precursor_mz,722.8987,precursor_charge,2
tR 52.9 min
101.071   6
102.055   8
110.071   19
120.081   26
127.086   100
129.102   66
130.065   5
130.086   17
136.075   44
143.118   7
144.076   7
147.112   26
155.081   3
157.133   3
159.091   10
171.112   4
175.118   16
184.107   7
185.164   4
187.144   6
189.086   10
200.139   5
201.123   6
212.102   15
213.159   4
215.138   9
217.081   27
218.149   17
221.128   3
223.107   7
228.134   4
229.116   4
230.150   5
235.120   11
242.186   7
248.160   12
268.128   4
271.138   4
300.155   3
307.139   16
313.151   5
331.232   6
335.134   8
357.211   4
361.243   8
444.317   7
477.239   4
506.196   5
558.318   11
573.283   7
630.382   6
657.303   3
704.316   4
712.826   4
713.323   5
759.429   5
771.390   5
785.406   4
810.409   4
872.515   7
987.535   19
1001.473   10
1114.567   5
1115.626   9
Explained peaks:
  102.055 immonium E
  129.102 y1-H2O
  130.086 y1-NH3
  147.112 y1
  189.086 a2
  200.139 y2-H2O
  201.123 y2-NH3
  217.081 b2
  218.149 y2
  300.155 internal ADL
  331.232 y3
  357.211 internal IKD
  444.317 y4
  558.318 y10++
  573.283 b5
  630.382 y6
  759.429 y7
  872.515 y8
  987.535 y9
  1001.473 b9
  1114.567 b10
  1115.626 y10
Proposed peptide: SEIKDLEADLLAK
Estimated probability: 99%
Modified residues: none
Molecular formula: C63H109N15O23
Share of listed intensity explained: 39%
Bonds covered: 10 of 12
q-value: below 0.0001
Residues whose order the peaks leave open: S1-E2, A8-D9

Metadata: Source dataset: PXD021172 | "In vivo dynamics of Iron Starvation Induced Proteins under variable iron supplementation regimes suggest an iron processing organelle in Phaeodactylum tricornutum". This one is from Phaeodactylum tricornutum. The digestion used trypsin. Acquired on Q Exactive Plus.